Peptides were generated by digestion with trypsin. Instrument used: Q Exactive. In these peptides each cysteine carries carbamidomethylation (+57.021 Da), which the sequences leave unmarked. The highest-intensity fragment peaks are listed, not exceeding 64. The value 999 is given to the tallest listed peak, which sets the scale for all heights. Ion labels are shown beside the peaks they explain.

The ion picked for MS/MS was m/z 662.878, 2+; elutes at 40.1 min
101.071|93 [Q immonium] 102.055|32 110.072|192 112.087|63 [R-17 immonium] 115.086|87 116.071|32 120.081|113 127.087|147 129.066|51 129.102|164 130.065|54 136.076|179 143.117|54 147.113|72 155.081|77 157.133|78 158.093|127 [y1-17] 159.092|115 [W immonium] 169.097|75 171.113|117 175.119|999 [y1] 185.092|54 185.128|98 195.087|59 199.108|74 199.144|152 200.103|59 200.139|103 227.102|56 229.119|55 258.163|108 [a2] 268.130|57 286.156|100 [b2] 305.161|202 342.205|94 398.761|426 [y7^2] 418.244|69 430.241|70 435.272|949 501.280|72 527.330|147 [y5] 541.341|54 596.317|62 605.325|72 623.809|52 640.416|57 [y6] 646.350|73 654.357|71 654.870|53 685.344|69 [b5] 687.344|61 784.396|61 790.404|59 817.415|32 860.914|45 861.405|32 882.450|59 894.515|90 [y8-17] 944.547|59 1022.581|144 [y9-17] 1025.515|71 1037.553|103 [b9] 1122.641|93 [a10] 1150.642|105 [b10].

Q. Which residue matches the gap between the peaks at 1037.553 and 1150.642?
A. The interval measures 113.089 and matches leucine or isoleucine (L/I), residue mass 113.084.

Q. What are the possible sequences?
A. VWQDRLPAALR [almost certain]

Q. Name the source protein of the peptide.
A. Amidohydrolase-related domain-containing protein (FRAAL3525, Q0RJZ2), residues 43 to 53.

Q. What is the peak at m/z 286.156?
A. The signal at m/z 286.156 is annotated b2: the first 2 residues (VW), charge 1+.

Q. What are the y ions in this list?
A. y1, y5, y6 and y7.

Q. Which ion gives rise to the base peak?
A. The peak at m/z 175.119 is assigned to y1, which represents the last residue (R), charge 1+.